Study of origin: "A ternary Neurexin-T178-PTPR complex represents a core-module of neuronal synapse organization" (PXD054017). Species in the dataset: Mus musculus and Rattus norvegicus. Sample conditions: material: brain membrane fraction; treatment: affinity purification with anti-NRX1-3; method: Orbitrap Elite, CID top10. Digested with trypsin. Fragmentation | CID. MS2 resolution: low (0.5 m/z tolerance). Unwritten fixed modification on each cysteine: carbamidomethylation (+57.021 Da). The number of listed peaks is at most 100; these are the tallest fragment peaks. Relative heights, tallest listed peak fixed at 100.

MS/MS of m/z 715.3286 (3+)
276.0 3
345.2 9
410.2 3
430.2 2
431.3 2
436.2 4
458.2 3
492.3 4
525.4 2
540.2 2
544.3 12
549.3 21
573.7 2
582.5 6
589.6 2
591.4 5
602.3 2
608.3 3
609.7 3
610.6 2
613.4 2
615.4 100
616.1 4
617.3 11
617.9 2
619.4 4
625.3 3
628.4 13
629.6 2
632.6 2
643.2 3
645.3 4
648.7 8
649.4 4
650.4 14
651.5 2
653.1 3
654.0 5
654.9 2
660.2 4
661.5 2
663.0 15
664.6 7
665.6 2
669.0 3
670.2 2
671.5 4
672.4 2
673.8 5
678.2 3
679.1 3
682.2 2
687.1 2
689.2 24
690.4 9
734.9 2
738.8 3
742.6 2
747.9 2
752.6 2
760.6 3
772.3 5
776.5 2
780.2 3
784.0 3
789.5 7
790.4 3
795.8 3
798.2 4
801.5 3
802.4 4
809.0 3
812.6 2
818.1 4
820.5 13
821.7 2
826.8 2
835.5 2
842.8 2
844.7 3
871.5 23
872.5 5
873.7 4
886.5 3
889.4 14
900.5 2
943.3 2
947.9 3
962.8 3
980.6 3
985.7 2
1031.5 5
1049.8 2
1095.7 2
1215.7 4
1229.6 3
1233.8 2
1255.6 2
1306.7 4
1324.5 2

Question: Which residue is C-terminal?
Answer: R (arginine).

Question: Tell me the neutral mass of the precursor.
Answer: Result 2142.964 Da; calc: (m/z − 1.00728) × 3.

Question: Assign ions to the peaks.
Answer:
* 492.3 = y4
* 549.3 = y5 +G
* 650.4 = y6 +T
* 820.5 = y8 +IG
* 980.6 = y9 +C
* 1255.6 = y11 +CD
* 628.4 = y11++
* 886.5 = y15++
* 643.2 = b5
* 889.4 = b7 +FV
* 1324.5 = b10 +CDC
* 663.0 = b10++
* 689.2 = y7-H2O
* 871.5 = b7-H2O
* 615.4 = a5
* 345.2 = y3 or a3
* 651.5 = y6 M+1
* 821.7 = y8 M+1

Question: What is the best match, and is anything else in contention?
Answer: EGWNRFVCDCIGTGFLGR - 0.99

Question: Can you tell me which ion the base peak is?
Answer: The annotation at m/z 615.4 is a5, which stands for the first 5 residues (EGWNR), charge 1+, minus CO.

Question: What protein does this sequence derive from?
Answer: Neurexin-2 (Nrxn2, E9Q7X7, Mus musculus), residues 707 to 724; number of other genes with the same peptide: 3.

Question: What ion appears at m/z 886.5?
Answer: The ion observed at m/z 886.5 is y15++. It represents the last 15 residues (NRFVCDCIGTGFLGR), charge 2+.

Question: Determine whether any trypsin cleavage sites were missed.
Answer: Yes: after R5 (1 in all).